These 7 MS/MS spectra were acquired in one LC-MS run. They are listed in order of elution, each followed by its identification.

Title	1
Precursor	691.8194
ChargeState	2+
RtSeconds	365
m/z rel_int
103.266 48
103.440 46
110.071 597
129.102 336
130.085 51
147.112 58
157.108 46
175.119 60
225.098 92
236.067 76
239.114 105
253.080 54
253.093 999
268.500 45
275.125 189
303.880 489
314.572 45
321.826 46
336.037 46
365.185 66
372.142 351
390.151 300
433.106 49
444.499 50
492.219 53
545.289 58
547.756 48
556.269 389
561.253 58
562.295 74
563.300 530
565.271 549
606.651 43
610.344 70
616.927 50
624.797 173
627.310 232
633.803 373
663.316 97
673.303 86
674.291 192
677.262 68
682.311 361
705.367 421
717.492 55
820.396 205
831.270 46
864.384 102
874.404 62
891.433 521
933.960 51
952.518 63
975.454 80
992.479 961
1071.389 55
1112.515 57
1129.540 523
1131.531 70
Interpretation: DHHTADLC[Carbamidomethyl]REK as its M+1 isotope
Reliability: high, 99%
Competing matches: none in contention
Fragment annotation:
- b2+, 253.093
- y8+, 992.479
- immonium H, 110.071
- y9++, 565.271
- y9+, 1129.540
- y7+, 891.433
- y5+, 705.367
- y9-H2O++, 556.269
- y10++, 633.803
- prec-H2O++, 682.311
- b3-H2O+, 372.142
- y1-H2O+, 129.102
- b3+, 390.151
- y6+, 820.396
- internal-HH, 275.125
- y10-H2O++, 624.797
- internal-HT, 239.114
- a2+, 225.098
- y8-NH3+, 975.454
- b6+, 677.262
- y7-NH3+, 874.404
- y1+, 147.112
- y9-NH3+, 1112.515
- y1-NH3+, 130.085

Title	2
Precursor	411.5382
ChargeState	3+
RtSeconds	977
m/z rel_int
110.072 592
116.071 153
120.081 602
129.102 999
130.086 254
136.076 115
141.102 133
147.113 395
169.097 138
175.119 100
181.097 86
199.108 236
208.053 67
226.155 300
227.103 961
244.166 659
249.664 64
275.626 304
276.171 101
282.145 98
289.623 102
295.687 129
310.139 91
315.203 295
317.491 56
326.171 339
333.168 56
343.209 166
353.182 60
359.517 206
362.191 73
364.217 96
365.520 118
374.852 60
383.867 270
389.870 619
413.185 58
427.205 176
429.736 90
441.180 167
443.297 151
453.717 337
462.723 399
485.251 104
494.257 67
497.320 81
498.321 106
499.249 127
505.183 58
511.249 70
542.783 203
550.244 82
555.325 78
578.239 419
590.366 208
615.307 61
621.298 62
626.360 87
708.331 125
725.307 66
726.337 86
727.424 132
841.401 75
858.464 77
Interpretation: M[Oxidation]PEMHFKAPK as its M+1 isotope
Reliability: high, 99%
Competing matches: none in contention
Fragment annotation:
- y1-H2O+, 129.102
- y2+, 244.166
- prec-CH4SO+++, 389.870
- immonium F, 120.081
- immonium H, 110.072
- b5-CH4SO+, 578.239
- y1+, 147.113
- y2-H2O+, 226.155
- y3+, 315.203
- y1-NH3+, 130.086
- y5+, 590.366
- y9++, 542.783
- b4-CH4SO+, 441.180
- y4+, 443.297
- y6+, 727.424
- y5++, 295.687
- y8-H2O++, 485.251
- y6++, 364.217
- b3-CH4SO+, 310.139
- y7++, 429.736
- b2-CH4SO+, 181.097
- y7+, 858.464
- y9+++, 362.191
- y8++, 494.257
- b6-CH4SO+, 725.307
- b4+, 505.183

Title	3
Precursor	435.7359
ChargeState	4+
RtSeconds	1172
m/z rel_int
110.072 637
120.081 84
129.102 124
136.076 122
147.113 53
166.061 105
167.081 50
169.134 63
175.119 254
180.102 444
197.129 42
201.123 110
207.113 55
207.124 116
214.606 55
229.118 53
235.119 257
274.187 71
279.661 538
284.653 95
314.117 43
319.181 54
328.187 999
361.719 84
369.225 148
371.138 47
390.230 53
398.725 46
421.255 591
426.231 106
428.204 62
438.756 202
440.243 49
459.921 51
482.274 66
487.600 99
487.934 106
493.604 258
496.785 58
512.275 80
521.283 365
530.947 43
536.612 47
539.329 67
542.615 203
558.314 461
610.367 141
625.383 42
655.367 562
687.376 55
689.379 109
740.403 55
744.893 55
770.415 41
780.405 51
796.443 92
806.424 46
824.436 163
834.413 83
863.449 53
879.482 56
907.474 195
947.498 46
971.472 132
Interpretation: LM[Oxidation]TNLRTTHPHFVR as its M+1 isotope
Reliability: high, 99%
Competing matches: none in contention
Fragment annotation:
- y5++, 328.187
- immonium H, 110.072
- y3+, 421.255
- y5+, 655.367
- y4++, 279.661
- y4+, 558.314
- y12+++, 493.604
- internal-HP, 235.119
- y1+, 175.119
- y13+++, 542.615
- internal-HP-CO, 207.124
- y11++, 689.379
- immonium F, 120.081
- y2+, 274.187
- y11+++, 459.921
- b8+, 947.498
- b2-CH4SO+, 197.129

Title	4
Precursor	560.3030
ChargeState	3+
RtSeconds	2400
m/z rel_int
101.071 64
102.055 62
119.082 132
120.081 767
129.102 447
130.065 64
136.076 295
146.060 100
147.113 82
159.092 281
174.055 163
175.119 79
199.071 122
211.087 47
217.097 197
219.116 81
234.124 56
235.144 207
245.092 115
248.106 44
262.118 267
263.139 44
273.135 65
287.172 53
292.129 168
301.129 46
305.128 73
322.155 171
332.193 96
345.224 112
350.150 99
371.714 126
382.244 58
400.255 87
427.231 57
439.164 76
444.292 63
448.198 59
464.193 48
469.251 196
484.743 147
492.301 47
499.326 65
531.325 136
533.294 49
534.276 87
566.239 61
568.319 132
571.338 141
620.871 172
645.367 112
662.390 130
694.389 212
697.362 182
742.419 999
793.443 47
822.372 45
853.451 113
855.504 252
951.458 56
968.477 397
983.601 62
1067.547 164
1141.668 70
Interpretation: TW[Trp->Kynurenin]M[Oxidation]VGTKLPNSVLGR
Reliability: fairly high, 90%
Competing matches: none in contention
Fragment annotation:
- y7+, 742.419
- immonium W, 159.092
- y8+, 855.504
- y13++, 694.389
- y12++, 620.871
- b2+, 292.129
- y11++, 571.338
- y5+, 531.325
- y13-CH4SO++, 662.390
- y7++, 371.714
- y6+, 645.367
- y3+, 345.224
- internal-GTKL, 400.255
- y1+, 175.119
- b3+, 439.164
- y11+, 1141.668
- y4+, 444.292
- y9+, 983.601
- internal-GTK, 287.172
- y9++, 492.301

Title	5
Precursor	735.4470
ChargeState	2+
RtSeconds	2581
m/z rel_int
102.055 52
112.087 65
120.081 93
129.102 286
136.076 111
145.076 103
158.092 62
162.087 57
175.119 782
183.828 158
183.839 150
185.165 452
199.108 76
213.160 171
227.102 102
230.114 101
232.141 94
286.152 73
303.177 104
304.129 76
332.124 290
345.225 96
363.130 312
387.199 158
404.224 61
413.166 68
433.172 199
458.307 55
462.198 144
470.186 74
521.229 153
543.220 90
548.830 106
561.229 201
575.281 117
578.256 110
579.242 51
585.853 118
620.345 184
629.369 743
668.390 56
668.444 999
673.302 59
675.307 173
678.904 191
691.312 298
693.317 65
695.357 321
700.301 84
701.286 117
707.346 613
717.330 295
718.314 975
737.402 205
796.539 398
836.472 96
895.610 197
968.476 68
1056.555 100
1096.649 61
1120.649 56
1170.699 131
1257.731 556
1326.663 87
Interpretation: LVSGW[Dioxidation]VKPIIIGR
Reliability: fairly high, 90%
Competing matches: none in contention
Fragment annotation:
- y6+, 668.444
- y1+, 175.119
- y11++, 629.369
- y11+, 1257.731
- a2+, 185.165
- y7+, 796.539
- internal-SGW[Dioxidation], 363.130
- y8+, 895.610
- y12++, 678.904
- b2+, 213.160
- internal-VSGW[Dioxidation], 462.198
- y10+, 1170.699
- y10++, 585.853
- b5+, 575.281
- y9-NH3++, 548.830
- y3+, 345.225
- y2+, 232.141
- immonium R-NH3, 112.087
- y1-NH3+, 158.092
- y9-NH3+, 1096.649
- y4+, 458.307

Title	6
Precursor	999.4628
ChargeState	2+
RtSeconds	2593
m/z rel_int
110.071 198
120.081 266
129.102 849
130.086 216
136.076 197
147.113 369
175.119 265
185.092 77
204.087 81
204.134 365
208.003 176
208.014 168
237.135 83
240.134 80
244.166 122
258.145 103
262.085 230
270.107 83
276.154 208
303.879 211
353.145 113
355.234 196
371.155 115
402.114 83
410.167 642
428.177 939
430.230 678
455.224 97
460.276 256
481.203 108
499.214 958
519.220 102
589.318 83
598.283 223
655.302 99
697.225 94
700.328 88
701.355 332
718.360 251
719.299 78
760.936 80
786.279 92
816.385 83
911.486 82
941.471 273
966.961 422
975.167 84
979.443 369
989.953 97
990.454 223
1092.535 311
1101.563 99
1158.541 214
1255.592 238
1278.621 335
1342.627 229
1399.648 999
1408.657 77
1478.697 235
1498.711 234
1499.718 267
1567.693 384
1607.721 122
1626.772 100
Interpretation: M[Oxidation]NKEAEGEQFVEEALEK as its M+1 isotope
Reliability: high, 99%
Competing matches: none in contention
Fragment annotation:
- y1-H2O+, 129.102
- prec-CH4SO++, 966.961
- y1+, 147.113
- y11+, 1278.621
- immonium F, 120.081
- y4+, 460.276
- y6+, 718.360
- y13+, 1478.697
- b2+, 262.085
- prec-NH3++, 990.454
- y1-NH3+, 130.086
- y2+, 276.154
- y2-H2O+, 258.145
- b4+, 519.220
- b6-CH4SO+, 655.302
- b4-CH4SO+, 455.224
- prec-H2O++, 989.953
- y5+, 589.318
- b6+, 719.299

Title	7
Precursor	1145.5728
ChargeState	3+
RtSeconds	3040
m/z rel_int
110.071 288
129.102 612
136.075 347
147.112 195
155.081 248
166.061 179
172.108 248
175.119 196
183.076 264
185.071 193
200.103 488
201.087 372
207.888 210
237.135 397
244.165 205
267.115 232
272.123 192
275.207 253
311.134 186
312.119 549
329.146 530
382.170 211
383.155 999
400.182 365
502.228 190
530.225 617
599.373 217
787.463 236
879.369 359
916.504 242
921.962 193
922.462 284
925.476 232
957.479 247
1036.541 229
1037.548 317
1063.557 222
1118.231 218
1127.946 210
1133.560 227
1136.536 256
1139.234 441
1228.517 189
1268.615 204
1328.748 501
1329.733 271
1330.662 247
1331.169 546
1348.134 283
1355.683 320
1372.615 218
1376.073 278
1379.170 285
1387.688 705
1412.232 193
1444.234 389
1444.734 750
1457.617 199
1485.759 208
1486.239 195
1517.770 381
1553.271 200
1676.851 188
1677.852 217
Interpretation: QAEAFLNNQEYVLAHTEM[Oxidation]PTTLEGAEAAIKK as its M+1 isotope
Reliability: fairly high, 90%
Competing matches: none in contention
Fragment annotation:
- b4-NH3+, 383.155
- y26++ M+1, 1444.734
- y25++, 1387.688
- b5-NH3+, 530.225
- y1-H2O+, 129.102
- b3-NH3+, 312.119
- y24++ M+1, 1331.169
- b3+, 329.146
- y13+, 1328.748
- b2+, 200.103
- prec-H2O+++, 1139.234
- y26++, 1444.234
- y27++, 1517.770
- internal-AE, 201.087
- b4+, 400.182
- immonium Y, 136.075
- y25-CH4SO++, 1355.683
- immonium H, 110.071
- y17++ M+1, 922.462
- b2-NH3+, 183.076
- y2+, 275.207
- a2+, 172.108
- y18++, 957.479
- y24++, 1330.662
- y9+, 916.504
- y8+, 787.463
- y20++, 1063.557
- b4-H2O+, 382.170
- y27-CH4SO++, 1485.759
- y28++, 1553.271
- y1+, 147.112
- y26-CH4SO++, 1412.232
- y17++, 921.962
- internal-AEA, 272.123
- b3-H2O+, 311.134

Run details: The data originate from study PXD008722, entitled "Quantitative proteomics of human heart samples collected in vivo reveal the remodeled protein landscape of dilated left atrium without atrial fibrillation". Source species: Homo sapiens. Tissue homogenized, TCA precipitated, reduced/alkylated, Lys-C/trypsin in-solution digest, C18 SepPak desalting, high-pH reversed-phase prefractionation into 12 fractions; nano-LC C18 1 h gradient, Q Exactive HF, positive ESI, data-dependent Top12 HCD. Digest: trypsin. Fragmentation used: HCD.